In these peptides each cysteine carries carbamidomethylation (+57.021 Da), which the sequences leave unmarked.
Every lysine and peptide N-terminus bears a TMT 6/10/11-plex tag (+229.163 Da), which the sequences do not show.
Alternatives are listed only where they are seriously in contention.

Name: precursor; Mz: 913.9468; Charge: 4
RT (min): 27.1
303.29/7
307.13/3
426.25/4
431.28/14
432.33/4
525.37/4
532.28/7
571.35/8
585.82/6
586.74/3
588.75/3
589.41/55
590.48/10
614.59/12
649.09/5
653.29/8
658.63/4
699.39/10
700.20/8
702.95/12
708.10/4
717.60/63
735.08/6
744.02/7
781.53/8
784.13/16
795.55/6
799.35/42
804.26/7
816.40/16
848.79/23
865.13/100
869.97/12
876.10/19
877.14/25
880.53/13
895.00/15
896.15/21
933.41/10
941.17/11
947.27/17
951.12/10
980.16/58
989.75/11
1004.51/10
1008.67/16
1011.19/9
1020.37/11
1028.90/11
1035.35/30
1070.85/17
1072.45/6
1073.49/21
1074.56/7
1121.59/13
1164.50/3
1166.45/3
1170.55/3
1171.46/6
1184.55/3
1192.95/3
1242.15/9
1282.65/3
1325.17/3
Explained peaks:
303.29 → y2
431.28 → y3
432.33 → y3 M+1
532.28 → y4
571.35 → y5-H2O
589.41 → y5
590.48 → y5 M+1
699.39 → y6-H2O or b5-H2O
717.60 → y6 or b5
799.35 → y14^2+ or y7-NH3
816.40 → y7
848.79 → y15^2+
877.14 → y16^2+
933.41 → b7
951.12 → b17^2+
1004.51 → b8
1028.90 → b20-H3PO4^2+ or b19^2+
1035.35 → y19^2+
1070.85 → y20^2+
1072.45 → y9
1073.49 → b9-H3PO4
1074.56 → b9-H3PO4 M+1
1170.55 → b10-H3PO4
1325.17 → y25^2+
Top hit: ASETVSEAS[Phospho]PGSTASQTGVPTQVVQQVQGTQQR (80%) or ASETVSEASPGS[Phospho]TASQTGVPTQVVQQVQGTQQR (10%)
Localization is not certain.
Protein's organism: Homo sapiens
Neutral mass: 3651.758 Da

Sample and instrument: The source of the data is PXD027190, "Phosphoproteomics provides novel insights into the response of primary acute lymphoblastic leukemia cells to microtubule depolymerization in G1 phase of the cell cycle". Taxonomy: Homo sapiens. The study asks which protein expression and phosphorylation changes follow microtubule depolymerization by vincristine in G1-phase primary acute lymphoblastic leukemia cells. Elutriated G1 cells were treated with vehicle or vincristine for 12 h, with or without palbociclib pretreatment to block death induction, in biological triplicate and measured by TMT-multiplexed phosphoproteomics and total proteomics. Proteolytic enzyme: trypsin. Mass spectrometer: Orbitrap Fusion Lumos. Fragment m/z values are accurate only to about 0.5.